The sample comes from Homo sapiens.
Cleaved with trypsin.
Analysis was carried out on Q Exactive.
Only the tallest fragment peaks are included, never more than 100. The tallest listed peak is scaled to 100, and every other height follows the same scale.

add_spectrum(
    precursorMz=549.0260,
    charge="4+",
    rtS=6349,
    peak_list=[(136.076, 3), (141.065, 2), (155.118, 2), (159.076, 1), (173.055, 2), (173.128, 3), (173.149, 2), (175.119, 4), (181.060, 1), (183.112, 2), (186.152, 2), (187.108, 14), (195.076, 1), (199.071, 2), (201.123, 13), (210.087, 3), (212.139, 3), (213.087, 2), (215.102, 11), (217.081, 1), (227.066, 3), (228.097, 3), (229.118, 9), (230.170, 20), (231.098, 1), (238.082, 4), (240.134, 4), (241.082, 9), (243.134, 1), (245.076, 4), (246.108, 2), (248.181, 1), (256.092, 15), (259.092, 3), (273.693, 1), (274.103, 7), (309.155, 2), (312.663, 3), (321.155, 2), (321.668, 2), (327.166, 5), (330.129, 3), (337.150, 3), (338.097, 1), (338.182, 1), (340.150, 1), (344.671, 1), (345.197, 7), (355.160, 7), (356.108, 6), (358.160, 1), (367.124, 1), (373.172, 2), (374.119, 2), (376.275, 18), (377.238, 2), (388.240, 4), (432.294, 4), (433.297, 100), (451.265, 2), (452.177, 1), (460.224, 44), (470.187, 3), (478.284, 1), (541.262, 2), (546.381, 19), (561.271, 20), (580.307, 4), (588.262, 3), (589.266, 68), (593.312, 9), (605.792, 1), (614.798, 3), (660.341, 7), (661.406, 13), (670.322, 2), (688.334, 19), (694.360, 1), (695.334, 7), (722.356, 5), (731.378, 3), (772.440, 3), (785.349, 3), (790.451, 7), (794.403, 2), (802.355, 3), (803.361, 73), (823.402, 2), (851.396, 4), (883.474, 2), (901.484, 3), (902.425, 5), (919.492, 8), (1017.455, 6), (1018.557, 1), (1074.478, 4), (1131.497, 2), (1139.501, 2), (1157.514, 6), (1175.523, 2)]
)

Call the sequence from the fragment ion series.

With m/z 549.0260 and charge 4+, the precursor has a neutral mass of 2192.075 Da.

y ladder, read from the C-terminal end, beginning with water plus a proton (19.018):
y1 376.275: +357.257 = K(+229.16)
y2 433.297: +57.022 = G
y3 546.381: +113.084 = L/I
y4 661.406: +115.025 = D
y5 790.451: +129.045 = E
y6 919.492: +129.041 = E
y7 1018.557: +99.065 = V
Subtract the last y ion from the whole peptide (MH+): 1174.53 = a gap (residues unknown)

From the N-terminus, the b series, with one proton (1.007) as its origin:
b1 345.197: +344.190 = D with the terminal +229.16
b2 460.224: +115.027 = D
b3 589.266: +129.042 = E
b4 688.334: +99.068 = V
b5 803.361: +115.027 = D
b6 902.425: +99.064 = V
b7 1017.455: +115.030 = D
b8 1074.478: +57.023 = G
b9 1175.523: +101.045 = T

For the matched peptide, (tmt)-DDEVDVDGTVEEDLGK(tmt), the calculated mass is 2192.074 Da. Note that the steps do not separate L from I.

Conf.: firm
Ion assignments:
376.275  y1
433.297  y2
546.381  y3
273.693  y3++
661.406  y4
790.451  y5
919.492  y6
1018.557  y7
345.197  b1
460.224  b2
589.266  b3
688.334  b4
803.361  b5
902.425  b6
1017.455  b7
1074.478  b8
1175.523  b9
772.440  y5-H2O
901.484  y6-H2O
580.307  y9-NH3++
794.403  y13-NH3++
670.322  b4-H2O
785.349  b5-H2O
1157.514  b9-H2O
561.271  a3
660.341  a4
141.065  int GT-H2O
159.076  int GT
173.055  int DG
173.128  int TV-CO
183.112  int TV-H2O
187.108  int VD-CO
201.123  int TV
215.102  int VD
217.081  int DE-CO
227.066  int DE-H2O
229.118  int EV
231.098  int EE-CO
241.082  int EE-H2O
245.076  int DE
256.092  int DGT-H2O
259.092  int EE
274.103  int DGT
330.129  int DVD
340.150  int VEE-H2O
356.108  int EED-H2O
358.160  int VEE
373.172  int VDGT
374.119  int EED
230.170  intact tag